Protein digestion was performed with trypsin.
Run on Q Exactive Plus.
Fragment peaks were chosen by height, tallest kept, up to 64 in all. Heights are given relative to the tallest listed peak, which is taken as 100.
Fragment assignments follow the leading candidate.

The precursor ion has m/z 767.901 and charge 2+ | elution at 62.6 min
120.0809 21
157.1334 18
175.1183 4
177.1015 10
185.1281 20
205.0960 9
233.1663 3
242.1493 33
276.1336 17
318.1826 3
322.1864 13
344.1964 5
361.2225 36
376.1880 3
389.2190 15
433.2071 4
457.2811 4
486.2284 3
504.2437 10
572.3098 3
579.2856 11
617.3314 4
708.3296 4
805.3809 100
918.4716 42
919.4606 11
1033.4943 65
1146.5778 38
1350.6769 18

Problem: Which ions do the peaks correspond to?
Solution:
ion	m/z
y1 +R	175.1183
y2 +F	322.1864
y4 +QE	579.2856
y5 +E	708.3296
y6 +P	805.3809
y7 +L	918.4716
y8 +D	1033.4943
y9 +L	1146.5778
y11 +GF	1350.6769
b2 +LA	185.1281
b3 +G	242.1493
b4 +F	389.2190
b6 +LD	617.3314
a2	157.1334
a4	361.2225
GF-CO internal	177.1015
GF internal	205.0960
AGF internal	276.1336
GFL internal	318.1826
FLD internal	376.1880
GFLD internal	433.2071
imm(F)	120.0809

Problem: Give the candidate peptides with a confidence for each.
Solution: LAGFLDLPEQEFR
Confidence: 99%

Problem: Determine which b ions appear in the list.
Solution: b2, b3, b4 and b6.